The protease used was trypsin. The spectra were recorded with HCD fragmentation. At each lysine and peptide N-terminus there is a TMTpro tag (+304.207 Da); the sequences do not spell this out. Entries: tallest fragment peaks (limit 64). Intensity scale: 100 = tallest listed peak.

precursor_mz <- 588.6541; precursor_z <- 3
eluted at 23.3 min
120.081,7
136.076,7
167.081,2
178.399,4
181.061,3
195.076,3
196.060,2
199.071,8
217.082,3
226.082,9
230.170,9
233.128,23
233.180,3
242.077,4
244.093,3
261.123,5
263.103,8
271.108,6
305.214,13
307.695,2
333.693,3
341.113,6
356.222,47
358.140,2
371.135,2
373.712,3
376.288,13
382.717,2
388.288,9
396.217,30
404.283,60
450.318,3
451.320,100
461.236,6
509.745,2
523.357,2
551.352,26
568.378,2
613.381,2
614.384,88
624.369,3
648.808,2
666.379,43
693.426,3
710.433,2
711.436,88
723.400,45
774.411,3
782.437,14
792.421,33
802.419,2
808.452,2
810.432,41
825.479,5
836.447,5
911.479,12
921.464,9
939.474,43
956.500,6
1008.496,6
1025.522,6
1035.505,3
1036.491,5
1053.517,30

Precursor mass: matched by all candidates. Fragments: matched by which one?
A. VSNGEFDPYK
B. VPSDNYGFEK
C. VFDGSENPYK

Answer: C, VFDGSENPYK. b and y ions that find a matching peak: 7 for A, 2 for B and 13 for C.

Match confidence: 99%
Annotated peaks:
y1: 451.320
y2: 614.384
y2^2: 307.695
y3: 711.436
y3^2: 356.222
y4: 825.479
b1: 404.283
b2: 551.352
b3: 666.379
b4: 723.400
b5: 810.432
b6: 939.474
b7: 1053.517
y3-18: 693.426
y4-17: 808.452
b5-18: 792.421
b6-18: 921.464
b7-18: 1035.505
b7-17: 1036.491
a1: 376.288
a2: 523.357
a5: 782.437
a6: 911.479
a7: 1025.522
internal SE-18: 199.071
internal SE: 217.082
internal EN-18: 226.082
internal PY-28: 233.128
internal EN: 244.093
internal PY: 261.123
internal FD: 263.103
immonium F: 120.081
immonium Y: 136.076
cleaved tag: 305.214